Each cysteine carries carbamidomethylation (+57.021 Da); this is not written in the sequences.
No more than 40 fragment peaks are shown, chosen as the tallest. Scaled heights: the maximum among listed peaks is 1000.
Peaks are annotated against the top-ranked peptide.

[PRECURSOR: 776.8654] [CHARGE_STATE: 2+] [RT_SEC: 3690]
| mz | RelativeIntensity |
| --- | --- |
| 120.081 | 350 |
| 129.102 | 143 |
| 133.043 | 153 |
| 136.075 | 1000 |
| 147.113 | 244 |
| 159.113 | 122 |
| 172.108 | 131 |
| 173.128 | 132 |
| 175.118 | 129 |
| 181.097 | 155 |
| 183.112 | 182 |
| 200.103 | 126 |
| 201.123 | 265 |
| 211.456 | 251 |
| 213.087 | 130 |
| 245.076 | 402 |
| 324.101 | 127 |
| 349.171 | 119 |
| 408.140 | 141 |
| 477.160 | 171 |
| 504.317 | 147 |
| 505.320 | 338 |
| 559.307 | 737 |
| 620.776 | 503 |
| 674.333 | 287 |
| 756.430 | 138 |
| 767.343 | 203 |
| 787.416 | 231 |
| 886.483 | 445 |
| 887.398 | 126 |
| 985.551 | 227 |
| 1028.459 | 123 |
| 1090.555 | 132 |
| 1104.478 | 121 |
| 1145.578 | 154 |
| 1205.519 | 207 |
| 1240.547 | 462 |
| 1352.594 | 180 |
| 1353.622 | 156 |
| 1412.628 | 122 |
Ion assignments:
| m/z | ion |
|---|---|
| 129.102 | y1-H2O |
| 133.043 | immonium C(cam) |
| 136.075 | immonium Y |
| 147.113 | y1 |
| 213.087 | int(DP) |
| 245.076 | b2 |
| 324.101 | int(YC) |
| 349.171 | y3 |
| 408.140 | b3 |
| 559.307 | y5 |
| 674.333 | y6 |
| 787.416 | y7 |
| 886.483 | y8 |
| 985.551 | y9 |
| 1145.578 | y10 |
Suggested sequence: DEYCVVLDPIDSK [very high, 99%]
Chemical formula: C67H105N15O25S | Cleavages seen: 9 of 12 | From protein: Major vault protein (LOC116291279, A0A6P8HEW9) | Protein positions: 278-290

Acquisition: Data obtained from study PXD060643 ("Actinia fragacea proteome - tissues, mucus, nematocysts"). Species sampled: Actinia fragacea. Sample conditions: material: nematocysts; extract: SDT buffer protein extract, trypsin digest. Digestion enzyme: trypsin. Measurements were performed with Q Exactive HF as the instrument.